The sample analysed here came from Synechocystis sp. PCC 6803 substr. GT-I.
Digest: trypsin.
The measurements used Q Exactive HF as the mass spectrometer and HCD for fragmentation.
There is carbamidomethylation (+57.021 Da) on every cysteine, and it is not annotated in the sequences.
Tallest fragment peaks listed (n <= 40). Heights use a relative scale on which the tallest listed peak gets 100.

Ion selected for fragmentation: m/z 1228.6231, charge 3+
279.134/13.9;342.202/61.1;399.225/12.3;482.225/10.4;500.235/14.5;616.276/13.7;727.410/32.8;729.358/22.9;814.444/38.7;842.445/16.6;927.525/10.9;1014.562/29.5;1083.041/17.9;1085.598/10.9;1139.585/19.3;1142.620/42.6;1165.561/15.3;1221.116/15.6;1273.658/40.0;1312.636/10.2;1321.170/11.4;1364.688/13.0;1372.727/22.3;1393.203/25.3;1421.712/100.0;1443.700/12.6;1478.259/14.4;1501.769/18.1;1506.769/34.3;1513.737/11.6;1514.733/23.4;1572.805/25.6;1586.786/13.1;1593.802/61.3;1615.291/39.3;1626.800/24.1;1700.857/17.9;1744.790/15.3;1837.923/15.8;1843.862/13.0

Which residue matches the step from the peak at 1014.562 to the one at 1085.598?
The spacing comes out at 71.036. That corresponds to alanine (A), residue mass 71.037.

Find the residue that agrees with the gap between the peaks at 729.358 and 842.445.
Delta = 113.087; match: leucine or isoleucine (L/I) (residue mass 113.084).

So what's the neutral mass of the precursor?
Multiplying (m/z − 1.00728) by 3 gives a neutral mass of 3682.847 Da.

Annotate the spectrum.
[(727.410, "y6"), (814.444, "y7"), (927.525, "y8"), (1014.562, "y9"), (1085.598, "y10"), (1142.620, "y11"), (1273.658, "y12"), (1372.727, "y13"), (1501.769, "y14"), (1572.805, "y15"), (1700.857, "y16"), (1837.923, "y17"), (1083.041, "y20²⁺"), (1139.585, "y21²⁺"), (1221.116, "y22²⁺"), (1321.170, "y24²⁺"), (1364.688, "y25²⁺"), (1393.203, "y26²⁺"), (1421.712, "y27²⁺"), (1478.259, "y28²⁺"), (1506.769, "y29²⁺"), (1586.786, "y30²⁺"), (1615.291, "y31²⁺"), (342.202, "b3"), (729.358, "b7"), (842.445, "b8"), (399.225, "int. LDLG")]

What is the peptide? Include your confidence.
1. ILDLGCGIGGSSLYLAQQHQAEVMGASLSPVQVER - 99%